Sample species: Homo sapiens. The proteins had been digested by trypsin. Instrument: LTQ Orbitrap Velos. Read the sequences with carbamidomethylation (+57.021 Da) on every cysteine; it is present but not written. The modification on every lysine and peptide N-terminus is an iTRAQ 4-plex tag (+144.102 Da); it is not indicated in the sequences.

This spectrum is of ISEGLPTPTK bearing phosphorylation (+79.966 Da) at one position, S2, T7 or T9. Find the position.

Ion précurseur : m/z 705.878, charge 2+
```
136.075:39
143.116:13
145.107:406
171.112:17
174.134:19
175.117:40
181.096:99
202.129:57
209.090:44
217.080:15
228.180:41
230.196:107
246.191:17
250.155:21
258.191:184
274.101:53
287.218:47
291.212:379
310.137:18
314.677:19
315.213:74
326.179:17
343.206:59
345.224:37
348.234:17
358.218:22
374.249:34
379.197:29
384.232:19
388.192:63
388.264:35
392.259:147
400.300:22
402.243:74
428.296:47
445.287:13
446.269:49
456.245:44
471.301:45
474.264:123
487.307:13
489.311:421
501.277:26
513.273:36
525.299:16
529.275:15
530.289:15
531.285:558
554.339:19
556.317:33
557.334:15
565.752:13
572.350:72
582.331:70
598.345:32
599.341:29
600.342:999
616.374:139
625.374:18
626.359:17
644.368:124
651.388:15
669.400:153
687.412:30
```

ion(s): y2 at 392.259 and y3 at 489.311 | fits: T7 | does not fit: T9. Localization to T7 is in line with b3 at 474.264, b4 at 531.285 and b5 at 644.368; localization to S2 is not. Modification site T7, peptide ISEGLPT[Phospho]PTK.

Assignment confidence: almost certain
Peak annotations:
b4	531.285
y3	489.311
cleaved tag	145.107
y1	291.212
b1	258.191
y5-H3PO4	669.400
y2	392.259
a5	616.374
b5	644.368
b3	474.264
a1	230.196
y4-H3PO4	572.350
internal SEG	274.101
a3	446.269
y3-H2O	471.301
b2	345.224
b4-H2O	513.273
y2-H2O	374.249
b5-H2O	626.359
internal GL	171.112
internal SE	217.080
internal GL-CO	143.116